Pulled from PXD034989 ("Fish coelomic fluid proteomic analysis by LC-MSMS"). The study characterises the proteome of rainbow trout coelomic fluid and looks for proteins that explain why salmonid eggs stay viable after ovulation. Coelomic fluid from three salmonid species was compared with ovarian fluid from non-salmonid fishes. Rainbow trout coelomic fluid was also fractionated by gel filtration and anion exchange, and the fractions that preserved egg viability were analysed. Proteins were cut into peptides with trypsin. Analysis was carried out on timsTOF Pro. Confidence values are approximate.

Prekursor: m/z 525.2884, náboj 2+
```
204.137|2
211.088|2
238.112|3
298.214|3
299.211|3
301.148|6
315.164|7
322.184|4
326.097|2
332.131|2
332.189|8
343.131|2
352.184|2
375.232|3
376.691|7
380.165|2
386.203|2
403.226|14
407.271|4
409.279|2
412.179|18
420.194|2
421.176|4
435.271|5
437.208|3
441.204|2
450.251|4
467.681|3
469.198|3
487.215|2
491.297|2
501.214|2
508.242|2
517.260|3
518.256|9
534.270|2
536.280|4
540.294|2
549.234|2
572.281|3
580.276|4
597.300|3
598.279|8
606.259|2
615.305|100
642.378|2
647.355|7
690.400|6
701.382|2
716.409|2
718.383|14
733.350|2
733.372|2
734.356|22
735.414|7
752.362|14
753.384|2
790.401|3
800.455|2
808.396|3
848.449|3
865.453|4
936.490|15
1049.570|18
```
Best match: LALHPDAQGK (99%)
PTMs: none
Chemical formula: C46H76N14O14
Bonds covered: 8 of 9
Peak identities: y2 at 204.14 | y3 at 332.19 | y4 at 403.23 | y5 at 518.26 | y6 at 615.31 | y7 at 752.36 | y7²⁺ at 376.69 | y8 at 865.45 | y9 at 936.49 | b3 at 298.21 | b4 at 435.27 | b6 at 647.36 | b7 at 718.38 | y3-NH3 at 315.16 | y4-NH3 at 386.20 | y6-H2O at 597.30 | y6-NH3 at 598.28 | y7-H2O at 734.36 | p at 1049.57 | internal ALH at 322.18 | internal PDAQ at 412.18